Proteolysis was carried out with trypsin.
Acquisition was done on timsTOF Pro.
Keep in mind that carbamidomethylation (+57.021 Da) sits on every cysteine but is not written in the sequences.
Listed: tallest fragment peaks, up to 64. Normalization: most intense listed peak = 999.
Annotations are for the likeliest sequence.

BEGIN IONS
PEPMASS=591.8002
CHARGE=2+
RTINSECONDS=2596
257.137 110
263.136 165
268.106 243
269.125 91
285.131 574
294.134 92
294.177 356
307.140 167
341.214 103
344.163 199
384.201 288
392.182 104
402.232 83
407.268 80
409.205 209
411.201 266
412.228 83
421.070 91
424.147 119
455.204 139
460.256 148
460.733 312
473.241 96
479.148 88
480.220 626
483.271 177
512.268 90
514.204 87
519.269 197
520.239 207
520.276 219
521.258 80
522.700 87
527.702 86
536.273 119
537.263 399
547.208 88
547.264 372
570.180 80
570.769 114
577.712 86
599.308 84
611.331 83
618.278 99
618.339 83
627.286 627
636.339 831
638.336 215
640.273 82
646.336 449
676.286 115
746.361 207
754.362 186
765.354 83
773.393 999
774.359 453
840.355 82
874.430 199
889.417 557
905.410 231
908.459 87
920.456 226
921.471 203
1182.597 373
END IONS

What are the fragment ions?
263.136 → b_2
294.177 → y_2
384.201 → int. VFH
392.182 → y_3-NH3
409.205 → y_3
460.733 → y_7^2
480.220 → int. HVQD
483.271 → int. VFHV
519.269 → a_4
520.239 → y_4-NH3
537.263 → y_4
547.264 → b_4
618.339 → a_5
636.339 → y_5
646.336 → b_5
773.393 → y_6
889.417 → b_7
920.456 → y_7

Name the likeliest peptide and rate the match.
YVFHVQDFK [0.99]